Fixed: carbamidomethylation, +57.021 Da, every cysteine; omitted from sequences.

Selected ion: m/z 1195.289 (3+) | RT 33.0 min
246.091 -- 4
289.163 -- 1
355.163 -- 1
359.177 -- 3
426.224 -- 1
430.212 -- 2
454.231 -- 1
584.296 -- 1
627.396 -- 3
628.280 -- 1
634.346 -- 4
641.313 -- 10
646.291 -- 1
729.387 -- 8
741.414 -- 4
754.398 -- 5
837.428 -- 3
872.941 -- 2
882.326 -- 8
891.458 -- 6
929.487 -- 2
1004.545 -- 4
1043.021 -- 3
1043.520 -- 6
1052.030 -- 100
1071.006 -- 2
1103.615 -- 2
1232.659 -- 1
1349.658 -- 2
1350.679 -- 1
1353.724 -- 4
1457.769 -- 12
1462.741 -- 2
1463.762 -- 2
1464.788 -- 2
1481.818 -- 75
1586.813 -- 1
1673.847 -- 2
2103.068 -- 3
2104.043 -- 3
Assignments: 289.163 (y2 +NR), 426.224 (y3 +H), 584.296 (y5 +SA), 641.313 (y6 +G), 754.398 (y7 +I), 891.458 (y8 +H), 1004.545 (y9 +L), 1103.615 (y10 +V), 1232.659 (y11 +E), 1457.769 (y13 +PQ), 729.387 (y13 2+), 1586.813 (y14 +E), 1673.847 (y15 +S), 837.428 (y15 2+), 872.941 (y16 2+ +A), 929.487 (y17 2+ +L), 2103.068 (y19 +MN), 1052.030 (y19 2+), 1043.021 (y19-H2O 2+), 1043.520 (y19-NH3 2+), 246.091 (int. MN), 355.163 (int. EPQ), 359.177 (int. MNL), 430.212 (int. MNLA), 454.231 (int. PQEV)
Rank 1: [+43.0058]-LVTEEGKRHPYKMNLASEPQEVLHIGSAHNR
ID confidence: 0.90
Runners-up: nothing close
Mods: carbamylation on the N-terminus
Molecular formula: C154H247N49O48S
Calculated monoisotopic mass: 3582.8114 Da
Explained intensity: 62%
Protein's organism: Homo sapiens
Neutral mass: 3582.845 Da
Residues the ladder does not order: L1-K12, M13-N14, P19-Q20, S27-A28, N30-R31

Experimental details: Sample origin: Homo sapiens. Fragmentation = HCD.